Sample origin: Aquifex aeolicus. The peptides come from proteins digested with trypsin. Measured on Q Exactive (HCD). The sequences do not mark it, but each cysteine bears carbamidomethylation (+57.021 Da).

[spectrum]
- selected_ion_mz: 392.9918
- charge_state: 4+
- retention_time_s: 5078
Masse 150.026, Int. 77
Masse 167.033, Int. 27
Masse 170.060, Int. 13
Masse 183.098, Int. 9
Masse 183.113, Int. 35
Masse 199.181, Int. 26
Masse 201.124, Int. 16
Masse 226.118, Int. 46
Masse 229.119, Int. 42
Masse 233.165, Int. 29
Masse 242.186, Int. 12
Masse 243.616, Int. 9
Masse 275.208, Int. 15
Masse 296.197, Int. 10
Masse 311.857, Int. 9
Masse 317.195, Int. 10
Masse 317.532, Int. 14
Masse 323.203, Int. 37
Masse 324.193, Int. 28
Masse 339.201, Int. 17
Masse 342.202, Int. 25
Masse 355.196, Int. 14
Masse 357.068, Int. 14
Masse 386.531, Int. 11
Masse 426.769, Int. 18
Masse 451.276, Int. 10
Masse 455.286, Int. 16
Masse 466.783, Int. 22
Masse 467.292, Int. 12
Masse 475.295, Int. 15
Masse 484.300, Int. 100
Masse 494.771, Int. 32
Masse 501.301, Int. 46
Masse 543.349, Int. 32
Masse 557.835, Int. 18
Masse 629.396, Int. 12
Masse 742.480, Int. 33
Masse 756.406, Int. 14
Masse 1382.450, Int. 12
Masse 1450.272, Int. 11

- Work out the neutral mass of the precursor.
  Evaluating 4 × (m/z − 1.00728) gives 1567.938 Da.

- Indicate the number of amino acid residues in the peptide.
  Residues: 13.

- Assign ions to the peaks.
  275.21 = y2 +KK, 501.30 = y4 +PE, 629.40 = y5 +K, 742.48 = y6 +L, 484.30 = y8++ +PQ, 323.20 = y8+++, 557.84 = y9++ +F, 229.12 = b2 +EV, 342.20 = b3 +I, 455.29 = b4 +L, 426.77 = y7-H2O++, 475.30 = y8-H2O++, 324.19 = b3-H2O, 201.12 = a2, 226.12 = int PQ, 242.19 = int LK, 339.20 = int PQL, 355.20 = int KPE

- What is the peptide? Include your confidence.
  EVILFPQLKPEKK
Probability correct: 99%

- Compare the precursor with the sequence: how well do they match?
  The calculated value is m/z 392.9907, and the resulting error is +2.8 ppm.

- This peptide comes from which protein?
  Lysine--tRNA ligase (lysS, O67258), residues 580 to 592.

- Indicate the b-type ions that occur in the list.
  b2, b3 and b4.